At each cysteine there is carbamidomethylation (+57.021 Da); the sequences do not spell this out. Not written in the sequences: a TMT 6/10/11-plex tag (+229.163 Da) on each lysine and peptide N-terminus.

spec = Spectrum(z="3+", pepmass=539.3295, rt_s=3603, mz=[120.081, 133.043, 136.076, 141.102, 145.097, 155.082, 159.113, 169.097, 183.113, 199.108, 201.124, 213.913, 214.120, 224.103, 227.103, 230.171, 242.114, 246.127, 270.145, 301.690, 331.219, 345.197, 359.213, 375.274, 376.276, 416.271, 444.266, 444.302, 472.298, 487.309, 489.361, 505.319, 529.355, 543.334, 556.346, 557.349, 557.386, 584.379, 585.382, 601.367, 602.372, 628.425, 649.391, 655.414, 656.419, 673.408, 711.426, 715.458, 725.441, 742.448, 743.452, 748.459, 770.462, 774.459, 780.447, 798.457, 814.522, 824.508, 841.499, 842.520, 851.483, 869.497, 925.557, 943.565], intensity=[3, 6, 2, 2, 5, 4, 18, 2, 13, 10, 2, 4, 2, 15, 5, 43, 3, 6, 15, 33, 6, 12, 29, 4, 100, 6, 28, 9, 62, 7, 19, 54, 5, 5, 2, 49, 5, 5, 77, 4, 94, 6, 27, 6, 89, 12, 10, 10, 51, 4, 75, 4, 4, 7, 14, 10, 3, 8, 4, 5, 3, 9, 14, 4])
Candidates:
1) ELLASVTAPEK [99%]
Modified residues: only the fixed ones; Elemental formula: C67[13C]8H128N14[15N]2O22; Monoisotopic mass: 1614.9598 Da; Explained intensity: 74%; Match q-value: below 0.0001; Organism: Mus musculus; Neutral mass: 1614.967 Da
Peaks accounted for: y1 = 376.276, y2 = 505.319, y3 = 602.372, y3++ = 301.690, y4 = 673.408, y5 = 774.459, b1 = 359.213, b2 = 472.298, b3 = 585.382, b4 = 656.419, b5 = 743.452, b6 = 842.520, b7 = 943.565, y2-H2O = 487.309, b5-H2O = 725.441, b6-H2O = 824.508, b7-H2O = 925.557, a1 = 331.219, a2 = 444.302, a3 = 557.386, a4 = 628.425, a5 = 715.458, a6 = 814.522, internal AP-CO = 141.102, internal AP = 169.097, internal VT-H2O = 183.113, internal PE-CO = 199.108, internal VT = 201.124, internal PE = 227.103, internal TAP = 270.145, whole tag = 230.171
Likely interfering peptide: DVLPGSAVCLK [z=3] - b2 = 444.266, y2 = 489.361, b3 = 557.349, y3 = 649.391, b5 = 711.426, y4 = 748.459, b6 = 798.457, b7 = 869.497

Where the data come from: This sample is of Mus musculus origin. Sample details: material: skeletal muscle. Cleavage enzyme: trypsin. Spectra were acquired on Q Exactive HF.